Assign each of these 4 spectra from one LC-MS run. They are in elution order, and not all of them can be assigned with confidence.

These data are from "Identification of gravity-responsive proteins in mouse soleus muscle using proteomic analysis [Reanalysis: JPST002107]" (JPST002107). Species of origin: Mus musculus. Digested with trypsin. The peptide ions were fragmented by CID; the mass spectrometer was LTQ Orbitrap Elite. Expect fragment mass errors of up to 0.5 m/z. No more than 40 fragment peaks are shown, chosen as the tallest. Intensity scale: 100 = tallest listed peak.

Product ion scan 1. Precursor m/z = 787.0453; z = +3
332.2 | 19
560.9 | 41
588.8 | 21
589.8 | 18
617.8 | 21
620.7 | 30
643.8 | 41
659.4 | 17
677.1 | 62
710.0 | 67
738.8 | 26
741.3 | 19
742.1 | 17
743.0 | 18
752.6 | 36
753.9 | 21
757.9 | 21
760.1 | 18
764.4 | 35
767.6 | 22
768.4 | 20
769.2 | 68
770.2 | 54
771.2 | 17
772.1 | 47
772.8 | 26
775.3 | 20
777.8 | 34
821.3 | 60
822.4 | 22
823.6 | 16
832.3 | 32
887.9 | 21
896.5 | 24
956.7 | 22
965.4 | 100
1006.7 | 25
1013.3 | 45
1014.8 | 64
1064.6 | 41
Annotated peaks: 764.4 (y7) | 821.3 (y8) | 1006.7 (y10) | 617.8 (y12++) | 832.3 (y15++) | 896.5 (y16++) | 965.4 (y17++) | 643.8 (y17+++) | 1014.8 (y18++) | 710.0 (y19+++) | 332.2 (b3) | 620.7 (b10++) | 1013.3 (b18++) | 677.1 (b11++ or y18+++) | 822.4 (y8 13C)
What it could be:
* TMVVHEK(+57.02)QDDLGKGGNEESTK (prob. 0.30)
* TMVVHEKQD(+57.02)DLGKGGNEESTK (prob. 0.15)
* TMVVHE(+57.02)KQDDLGKGGNEESTK (prob. 0.10)
* TMVVHEKQDDLGK(+57.02)GGNEESTK (prob. 0.05)
Too few site-determining ions to place the modification firmly.

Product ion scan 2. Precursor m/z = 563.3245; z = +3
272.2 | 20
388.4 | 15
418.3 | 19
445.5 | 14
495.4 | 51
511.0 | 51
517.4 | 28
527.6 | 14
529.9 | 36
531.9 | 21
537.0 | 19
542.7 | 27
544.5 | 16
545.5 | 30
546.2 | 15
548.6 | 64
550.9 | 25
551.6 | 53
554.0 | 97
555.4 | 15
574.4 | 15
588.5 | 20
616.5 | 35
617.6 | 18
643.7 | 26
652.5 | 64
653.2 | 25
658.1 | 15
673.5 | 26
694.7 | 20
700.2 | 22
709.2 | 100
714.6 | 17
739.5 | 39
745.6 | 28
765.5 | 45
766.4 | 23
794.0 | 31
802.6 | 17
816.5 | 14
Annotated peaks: 388.4 (y3) | 517.4 (y4) | 616.5 (y5) | 745.6 (y6) | 816.5 (y7) | 652.5 (y12++) | 709.2 (y13++) | 765.5 (y14++) | 511.0 (y14+++) | 794.0 (y15++) | 529.9 (y15+++) | 272.2 (b3) | 714.6 (b7) | 537.0 (b11++) | 617.6 (y5 13C)
What it could be:
* TGLIK(+57.02)GSGTAEVELKK (prob. 0.45)
* TGLIKGSGTAEVELK(+57.02)K (prob. 0.05)
* TGLIKGSGTAE(+57.02)VELKK (prob. 0.05)
Too few site-determining ions to place the modification firmly.

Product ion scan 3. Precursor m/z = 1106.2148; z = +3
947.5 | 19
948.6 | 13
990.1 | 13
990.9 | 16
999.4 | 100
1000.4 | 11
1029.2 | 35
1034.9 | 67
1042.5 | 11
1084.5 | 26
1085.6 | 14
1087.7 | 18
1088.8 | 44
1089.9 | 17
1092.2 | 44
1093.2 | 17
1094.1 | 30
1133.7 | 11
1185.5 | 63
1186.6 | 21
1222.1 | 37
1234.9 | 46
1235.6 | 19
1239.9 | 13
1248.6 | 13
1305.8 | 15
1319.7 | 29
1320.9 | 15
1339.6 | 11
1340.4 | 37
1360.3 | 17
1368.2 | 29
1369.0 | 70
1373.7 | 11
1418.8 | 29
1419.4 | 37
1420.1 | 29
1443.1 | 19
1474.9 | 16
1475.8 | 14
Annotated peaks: 1087.7 (y9) | 1305.8 (y11) | 999.4 (y18++) | 1092.2 (y20++) | 1185.5 (y21++) | 1339.6 (y24++) | 1368.2 (y25++) | 1418.8 (y26++) | 1034.9 (y28+++) | 947.5 (b9) | 1133.7 (b10) | 1319.7 (b12) | 1373.7 (b25++) | 1234.9 (y10 or y22++) | 948.6 (b9 13C) | 1320.9 (b12 13C)
What it could be:
* VDHQTGPIVWGEPGTNGQHAFYQLIHQGTK picked at isotope +1 (prob. 0.70)
* VDHQTGPIVWGEPGTN(+0.98)GQHAFYQLIHQGTK (prob. 0.10)

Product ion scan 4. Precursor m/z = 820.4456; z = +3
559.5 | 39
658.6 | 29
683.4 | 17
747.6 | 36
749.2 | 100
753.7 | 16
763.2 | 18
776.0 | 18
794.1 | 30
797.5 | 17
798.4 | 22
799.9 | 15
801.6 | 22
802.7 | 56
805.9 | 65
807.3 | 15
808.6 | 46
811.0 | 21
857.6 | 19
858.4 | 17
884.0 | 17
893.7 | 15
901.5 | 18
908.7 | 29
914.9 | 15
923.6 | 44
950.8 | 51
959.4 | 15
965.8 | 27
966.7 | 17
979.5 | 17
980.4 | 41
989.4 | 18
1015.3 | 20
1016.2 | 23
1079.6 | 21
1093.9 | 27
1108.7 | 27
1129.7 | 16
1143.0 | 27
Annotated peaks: 559.5 (y5) | 658.6 (y6) | 908.7 (y8) | 965.8 (y9) | 1093.9 (b19++) | 966.7 (y9 13C)
What it could be:
* LLREELQLLQEQ(+0.98)GSYVGEVVR (prob. 0.25)
* LLREELQLLQ(+0.98)EQGSYVGEVVR (prob. 0.05)
* LLREELQLLQEQGSYVGEVVR picked at isotope +1 (prob. 0.05)